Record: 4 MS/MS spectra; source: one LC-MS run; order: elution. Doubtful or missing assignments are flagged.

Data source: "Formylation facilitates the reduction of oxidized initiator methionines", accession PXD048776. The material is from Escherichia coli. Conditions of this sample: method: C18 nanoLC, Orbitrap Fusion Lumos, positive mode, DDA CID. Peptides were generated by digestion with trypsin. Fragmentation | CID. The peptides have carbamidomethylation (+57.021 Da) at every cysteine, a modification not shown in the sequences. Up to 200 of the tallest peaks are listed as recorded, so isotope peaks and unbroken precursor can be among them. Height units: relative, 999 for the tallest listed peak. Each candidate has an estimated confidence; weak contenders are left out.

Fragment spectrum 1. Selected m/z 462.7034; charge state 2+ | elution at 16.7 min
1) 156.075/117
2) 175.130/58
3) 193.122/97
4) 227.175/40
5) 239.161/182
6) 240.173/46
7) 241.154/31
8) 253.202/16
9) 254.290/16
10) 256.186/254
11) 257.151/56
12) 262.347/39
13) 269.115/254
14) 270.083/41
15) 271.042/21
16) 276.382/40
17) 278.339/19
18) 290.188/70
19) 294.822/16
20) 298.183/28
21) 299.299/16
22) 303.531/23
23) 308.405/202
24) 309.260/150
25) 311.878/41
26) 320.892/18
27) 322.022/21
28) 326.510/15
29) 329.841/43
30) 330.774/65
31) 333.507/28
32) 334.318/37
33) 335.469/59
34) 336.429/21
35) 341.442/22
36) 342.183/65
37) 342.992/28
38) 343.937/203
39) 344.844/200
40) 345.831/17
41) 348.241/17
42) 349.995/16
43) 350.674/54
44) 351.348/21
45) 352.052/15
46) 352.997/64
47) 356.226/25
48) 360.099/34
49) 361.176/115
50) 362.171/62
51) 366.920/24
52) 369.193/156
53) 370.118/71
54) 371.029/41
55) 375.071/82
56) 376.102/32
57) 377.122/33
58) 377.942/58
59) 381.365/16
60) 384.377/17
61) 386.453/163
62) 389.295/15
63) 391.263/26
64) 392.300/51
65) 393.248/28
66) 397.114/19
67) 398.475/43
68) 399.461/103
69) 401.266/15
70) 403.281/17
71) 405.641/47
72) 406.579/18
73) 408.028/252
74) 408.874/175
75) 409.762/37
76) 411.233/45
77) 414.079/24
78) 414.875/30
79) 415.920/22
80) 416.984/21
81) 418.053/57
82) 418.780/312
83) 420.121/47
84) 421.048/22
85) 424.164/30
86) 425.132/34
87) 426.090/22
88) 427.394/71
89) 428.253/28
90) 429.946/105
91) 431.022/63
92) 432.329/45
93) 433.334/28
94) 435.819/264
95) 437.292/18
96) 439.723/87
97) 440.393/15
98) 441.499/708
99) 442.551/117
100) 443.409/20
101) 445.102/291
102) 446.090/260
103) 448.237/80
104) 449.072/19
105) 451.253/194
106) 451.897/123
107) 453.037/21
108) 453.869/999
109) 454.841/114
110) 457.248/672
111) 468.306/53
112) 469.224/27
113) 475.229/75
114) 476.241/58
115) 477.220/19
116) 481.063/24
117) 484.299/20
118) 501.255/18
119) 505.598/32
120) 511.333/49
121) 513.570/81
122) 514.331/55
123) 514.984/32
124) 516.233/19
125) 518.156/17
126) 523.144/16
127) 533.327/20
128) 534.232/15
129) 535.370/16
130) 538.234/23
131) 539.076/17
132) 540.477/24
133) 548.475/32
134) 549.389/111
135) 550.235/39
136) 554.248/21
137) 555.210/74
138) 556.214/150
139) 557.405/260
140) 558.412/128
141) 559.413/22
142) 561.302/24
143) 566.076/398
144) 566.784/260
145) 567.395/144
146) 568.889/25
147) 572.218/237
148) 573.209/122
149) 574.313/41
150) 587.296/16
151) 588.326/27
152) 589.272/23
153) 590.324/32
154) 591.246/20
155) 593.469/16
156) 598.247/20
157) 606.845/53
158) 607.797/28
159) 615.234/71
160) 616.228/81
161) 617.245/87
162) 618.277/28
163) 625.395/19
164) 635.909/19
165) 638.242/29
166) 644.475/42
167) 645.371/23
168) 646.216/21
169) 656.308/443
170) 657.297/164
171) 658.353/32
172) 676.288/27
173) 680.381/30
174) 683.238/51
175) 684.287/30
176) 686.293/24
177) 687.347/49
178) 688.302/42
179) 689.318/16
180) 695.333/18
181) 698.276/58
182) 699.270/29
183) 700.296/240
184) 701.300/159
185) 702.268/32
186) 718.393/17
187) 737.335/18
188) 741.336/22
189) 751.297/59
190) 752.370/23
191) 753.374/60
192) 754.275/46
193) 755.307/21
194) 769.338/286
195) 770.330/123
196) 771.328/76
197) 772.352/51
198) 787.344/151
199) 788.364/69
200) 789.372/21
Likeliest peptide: HMTADAAAH [0.75]
Interpreted peaks:
* 156.075 = y1
* 369.193 = y4
* 656.308 = y7
* 787.344 = y8
* 269.115 = b2
* 556.214 = b5
* 698.276 = b7
* 769.338 = b8
* 751.297 = b8-H2O
* 741.336 = a8
* 699.270 = b7 M+1
* 770.330 = b8 M+1
* 771.328 = b8 M+2

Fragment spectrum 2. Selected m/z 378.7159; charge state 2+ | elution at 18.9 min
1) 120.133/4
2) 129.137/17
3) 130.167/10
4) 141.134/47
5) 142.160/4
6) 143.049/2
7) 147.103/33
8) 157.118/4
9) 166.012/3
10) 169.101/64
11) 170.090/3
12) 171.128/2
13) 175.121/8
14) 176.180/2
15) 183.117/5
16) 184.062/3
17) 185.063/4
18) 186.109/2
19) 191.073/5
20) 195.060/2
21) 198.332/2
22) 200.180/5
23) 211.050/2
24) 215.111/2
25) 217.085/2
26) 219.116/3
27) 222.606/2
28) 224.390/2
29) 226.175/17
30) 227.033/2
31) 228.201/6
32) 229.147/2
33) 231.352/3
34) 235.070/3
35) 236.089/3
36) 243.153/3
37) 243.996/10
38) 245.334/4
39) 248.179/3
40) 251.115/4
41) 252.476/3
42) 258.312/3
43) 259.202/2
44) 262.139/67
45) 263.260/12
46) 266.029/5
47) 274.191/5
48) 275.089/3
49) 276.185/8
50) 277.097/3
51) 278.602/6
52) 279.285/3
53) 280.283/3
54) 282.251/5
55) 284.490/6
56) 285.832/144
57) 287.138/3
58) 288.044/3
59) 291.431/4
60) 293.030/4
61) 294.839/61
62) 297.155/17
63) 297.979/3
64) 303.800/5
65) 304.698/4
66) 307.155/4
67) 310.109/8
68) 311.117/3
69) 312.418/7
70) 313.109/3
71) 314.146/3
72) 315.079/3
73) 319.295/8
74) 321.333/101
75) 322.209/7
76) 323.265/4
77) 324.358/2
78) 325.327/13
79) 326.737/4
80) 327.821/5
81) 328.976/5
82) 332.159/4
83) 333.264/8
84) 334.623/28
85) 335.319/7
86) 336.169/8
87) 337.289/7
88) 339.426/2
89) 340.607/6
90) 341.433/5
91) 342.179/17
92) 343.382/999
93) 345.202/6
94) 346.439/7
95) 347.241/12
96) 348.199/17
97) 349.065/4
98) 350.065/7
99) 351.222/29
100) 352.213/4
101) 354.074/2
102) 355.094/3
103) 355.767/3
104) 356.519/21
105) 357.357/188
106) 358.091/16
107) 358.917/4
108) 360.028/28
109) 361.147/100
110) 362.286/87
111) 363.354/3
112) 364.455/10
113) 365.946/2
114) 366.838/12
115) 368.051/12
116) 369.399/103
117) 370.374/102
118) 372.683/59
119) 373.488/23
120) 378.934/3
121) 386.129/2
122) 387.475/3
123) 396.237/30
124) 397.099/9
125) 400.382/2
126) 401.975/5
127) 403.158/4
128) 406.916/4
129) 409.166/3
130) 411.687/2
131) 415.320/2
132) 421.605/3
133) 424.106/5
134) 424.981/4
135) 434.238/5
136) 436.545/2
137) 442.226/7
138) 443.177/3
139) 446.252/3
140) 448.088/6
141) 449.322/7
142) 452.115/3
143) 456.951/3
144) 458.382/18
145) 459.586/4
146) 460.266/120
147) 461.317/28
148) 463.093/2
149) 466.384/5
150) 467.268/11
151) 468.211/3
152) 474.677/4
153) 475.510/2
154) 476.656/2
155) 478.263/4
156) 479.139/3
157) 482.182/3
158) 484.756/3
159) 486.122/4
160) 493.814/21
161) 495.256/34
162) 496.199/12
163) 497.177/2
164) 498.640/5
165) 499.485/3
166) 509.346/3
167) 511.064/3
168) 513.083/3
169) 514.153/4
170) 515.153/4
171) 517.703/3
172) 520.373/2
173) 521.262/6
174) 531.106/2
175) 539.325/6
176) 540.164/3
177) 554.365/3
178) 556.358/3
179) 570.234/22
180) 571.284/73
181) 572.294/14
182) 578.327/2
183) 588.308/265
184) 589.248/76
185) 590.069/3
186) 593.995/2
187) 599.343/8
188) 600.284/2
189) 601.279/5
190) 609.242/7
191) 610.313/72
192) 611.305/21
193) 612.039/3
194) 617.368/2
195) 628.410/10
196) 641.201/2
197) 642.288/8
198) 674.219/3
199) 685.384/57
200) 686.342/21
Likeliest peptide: APQVVDK [0.90]
Interpreted peaks:
* 262.139 = y2
* 460.266 = y4
* 685.384 = y6
* 169.101 = b2
* 297.155 = b3
* 396.237 = b4
* 610.313 = b6
* 478.263 = b5-NH3

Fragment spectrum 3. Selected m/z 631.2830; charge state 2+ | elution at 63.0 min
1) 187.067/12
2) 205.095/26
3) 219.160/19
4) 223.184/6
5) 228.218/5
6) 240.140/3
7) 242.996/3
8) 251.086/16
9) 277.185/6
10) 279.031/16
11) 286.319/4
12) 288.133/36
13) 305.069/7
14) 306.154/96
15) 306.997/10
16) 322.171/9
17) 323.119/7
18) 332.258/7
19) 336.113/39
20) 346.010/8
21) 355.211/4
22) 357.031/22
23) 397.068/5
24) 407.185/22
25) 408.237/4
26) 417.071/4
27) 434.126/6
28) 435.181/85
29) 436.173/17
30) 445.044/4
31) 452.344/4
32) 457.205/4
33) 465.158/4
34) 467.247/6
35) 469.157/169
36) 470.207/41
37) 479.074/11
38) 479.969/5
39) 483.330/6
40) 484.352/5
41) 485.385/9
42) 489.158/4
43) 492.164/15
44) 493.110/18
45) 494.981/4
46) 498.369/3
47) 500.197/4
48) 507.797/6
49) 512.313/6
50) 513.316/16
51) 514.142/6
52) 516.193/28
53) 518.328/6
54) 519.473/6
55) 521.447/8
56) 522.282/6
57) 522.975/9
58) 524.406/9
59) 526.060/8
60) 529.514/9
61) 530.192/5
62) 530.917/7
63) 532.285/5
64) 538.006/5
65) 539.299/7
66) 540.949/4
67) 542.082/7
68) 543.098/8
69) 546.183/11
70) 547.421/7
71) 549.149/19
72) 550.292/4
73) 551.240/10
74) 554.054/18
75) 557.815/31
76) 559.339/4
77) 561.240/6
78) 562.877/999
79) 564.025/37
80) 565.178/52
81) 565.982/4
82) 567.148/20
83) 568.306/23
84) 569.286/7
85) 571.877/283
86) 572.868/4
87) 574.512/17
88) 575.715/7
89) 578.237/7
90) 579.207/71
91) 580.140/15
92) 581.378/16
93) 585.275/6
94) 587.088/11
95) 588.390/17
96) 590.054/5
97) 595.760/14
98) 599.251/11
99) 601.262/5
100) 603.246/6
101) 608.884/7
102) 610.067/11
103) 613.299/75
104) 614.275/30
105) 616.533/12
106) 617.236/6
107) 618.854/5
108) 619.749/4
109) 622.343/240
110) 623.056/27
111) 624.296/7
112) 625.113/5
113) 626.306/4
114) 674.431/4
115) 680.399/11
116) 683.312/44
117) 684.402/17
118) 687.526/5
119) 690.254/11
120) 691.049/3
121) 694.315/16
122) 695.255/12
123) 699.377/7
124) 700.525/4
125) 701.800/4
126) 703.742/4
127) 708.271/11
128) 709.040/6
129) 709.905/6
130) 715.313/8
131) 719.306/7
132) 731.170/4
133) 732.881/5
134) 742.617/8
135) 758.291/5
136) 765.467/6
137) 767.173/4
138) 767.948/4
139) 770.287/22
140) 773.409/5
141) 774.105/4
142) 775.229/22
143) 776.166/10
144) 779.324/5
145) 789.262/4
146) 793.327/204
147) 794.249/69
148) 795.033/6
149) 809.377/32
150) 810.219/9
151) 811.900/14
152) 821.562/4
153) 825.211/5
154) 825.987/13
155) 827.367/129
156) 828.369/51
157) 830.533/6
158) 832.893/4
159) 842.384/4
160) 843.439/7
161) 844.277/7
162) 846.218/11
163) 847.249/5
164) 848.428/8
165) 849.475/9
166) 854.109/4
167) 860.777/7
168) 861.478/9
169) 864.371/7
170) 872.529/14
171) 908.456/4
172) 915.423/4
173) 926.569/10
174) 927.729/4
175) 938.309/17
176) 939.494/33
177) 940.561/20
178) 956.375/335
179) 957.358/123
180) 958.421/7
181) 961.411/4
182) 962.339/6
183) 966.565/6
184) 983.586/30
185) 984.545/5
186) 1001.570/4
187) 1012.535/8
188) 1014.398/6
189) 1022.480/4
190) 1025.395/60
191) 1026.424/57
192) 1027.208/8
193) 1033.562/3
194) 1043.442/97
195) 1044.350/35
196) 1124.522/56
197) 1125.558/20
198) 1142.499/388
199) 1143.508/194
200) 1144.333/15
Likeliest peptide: DYGVGSDVYSVT [0.99]
Interpreted peaks:
* 306.154 = y3
* 568.306 = y5
* 683.312 = y6
* 827.367 = y8
* 336.113 = b3
* 435.181 = b4
* 793.327 = b8
* 956.375 = b9
* 1043.442 = b10
* 1142.499 = b11
* 550.292 = y5-H2O
* 809.377 = y8-H2O
* 908.456 = y9-H2O
* 561.240 = b6-H2O
* 1025.395 = b10-H2O
* 1124.522 = b11-H2O
* 407.185 = a4
* 828.369 = y8 M+1
* 1143.508 = b11 M+1

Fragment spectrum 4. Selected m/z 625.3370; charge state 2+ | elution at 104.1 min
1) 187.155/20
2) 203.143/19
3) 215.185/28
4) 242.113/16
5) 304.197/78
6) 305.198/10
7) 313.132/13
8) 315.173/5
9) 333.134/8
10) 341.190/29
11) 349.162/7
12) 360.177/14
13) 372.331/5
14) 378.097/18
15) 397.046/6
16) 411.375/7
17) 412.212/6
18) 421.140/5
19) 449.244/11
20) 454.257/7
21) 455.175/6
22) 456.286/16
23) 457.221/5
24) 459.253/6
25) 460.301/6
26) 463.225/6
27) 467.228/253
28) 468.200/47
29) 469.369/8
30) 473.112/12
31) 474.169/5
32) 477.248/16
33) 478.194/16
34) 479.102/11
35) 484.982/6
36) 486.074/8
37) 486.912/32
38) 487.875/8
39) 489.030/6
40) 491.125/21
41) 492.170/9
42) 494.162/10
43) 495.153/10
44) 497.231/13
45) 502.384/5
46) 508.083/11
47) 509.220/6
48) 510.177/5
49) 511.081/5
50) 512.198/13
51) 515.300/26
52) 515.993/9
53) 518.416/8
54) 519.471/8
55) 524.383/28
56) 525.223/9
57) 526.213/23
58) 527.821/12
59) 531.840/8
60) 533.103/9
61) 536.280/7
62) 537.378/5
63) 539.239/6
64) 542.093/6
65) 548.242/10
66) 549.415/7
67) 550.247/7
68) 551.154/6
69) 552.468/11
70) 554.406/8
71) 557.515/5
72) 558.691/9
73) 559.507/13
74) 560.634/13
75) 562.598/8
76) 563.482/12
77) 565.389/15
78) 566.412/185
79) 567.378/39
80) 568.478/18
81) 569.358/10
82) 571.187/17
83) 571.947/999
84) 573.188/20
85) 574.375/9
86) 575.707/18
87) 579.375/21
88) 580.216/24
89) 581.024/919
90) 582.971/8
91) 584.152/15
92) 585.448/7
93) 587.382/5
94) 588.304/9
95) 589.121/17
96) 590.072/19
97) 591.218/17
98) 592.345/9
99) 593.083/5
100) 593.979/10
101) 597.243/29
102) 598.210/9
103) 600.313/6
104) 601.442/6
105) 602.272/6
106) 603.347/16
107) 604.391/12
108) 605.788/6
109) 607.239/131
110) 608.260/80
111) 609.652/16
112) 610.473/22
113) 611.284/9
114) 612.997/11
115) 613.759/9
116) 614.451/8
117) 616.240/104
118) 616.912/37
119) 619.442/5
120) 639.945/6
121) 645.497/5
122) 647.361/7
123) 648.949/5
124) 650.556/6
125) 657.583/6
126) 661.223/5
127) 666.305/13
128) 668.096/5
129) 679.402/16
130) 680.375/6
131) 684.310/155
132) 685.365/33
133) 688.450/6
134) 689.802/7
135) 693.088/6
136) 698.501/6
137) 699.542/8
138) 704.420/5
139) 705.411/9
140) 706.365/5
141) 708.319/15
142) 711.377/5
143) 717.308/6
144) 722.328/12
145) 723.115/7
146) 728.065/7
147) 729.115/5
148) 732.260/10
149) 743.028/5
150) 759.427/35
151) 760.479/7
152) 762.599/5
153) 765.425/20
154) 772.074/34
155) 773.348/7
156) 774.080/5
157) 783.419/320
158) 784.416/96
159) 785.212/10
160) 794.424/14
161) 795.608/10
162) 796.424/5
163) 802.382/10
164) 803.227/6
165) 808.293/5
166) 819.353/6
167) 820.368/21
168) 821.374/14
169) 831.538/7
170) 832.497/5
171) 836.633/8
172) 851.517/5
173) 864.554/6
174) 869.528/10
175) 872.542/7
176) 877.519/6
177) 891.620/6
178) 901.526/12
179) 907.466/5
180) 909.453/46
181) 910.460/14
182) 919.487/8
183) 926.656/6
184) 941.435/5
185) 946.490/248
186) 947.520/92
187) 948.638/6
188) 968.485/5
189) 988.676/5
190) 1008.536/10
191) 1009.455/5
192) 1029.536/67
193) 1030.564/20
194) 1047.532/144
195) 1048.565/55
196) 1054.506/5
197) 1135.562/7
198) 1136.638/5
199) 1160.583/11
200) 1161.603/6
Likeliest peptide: GALVDDIVYTIA [0.99]
Interpreted peaks:
* 203.143 = y2
* 679.402 = y6
* 794.424 = y7
* 909.453 = y8
* 1008.536 = y9
* 783.419 = b8
* 946.490 = b9
* 1047.532 = b10
* 449.244 = y4-H2O
* 765.425 = b8-H2O
* 1029.536 = b10-H2O
* 784.416 = b8 M+1
* 910.460 = y8 M+1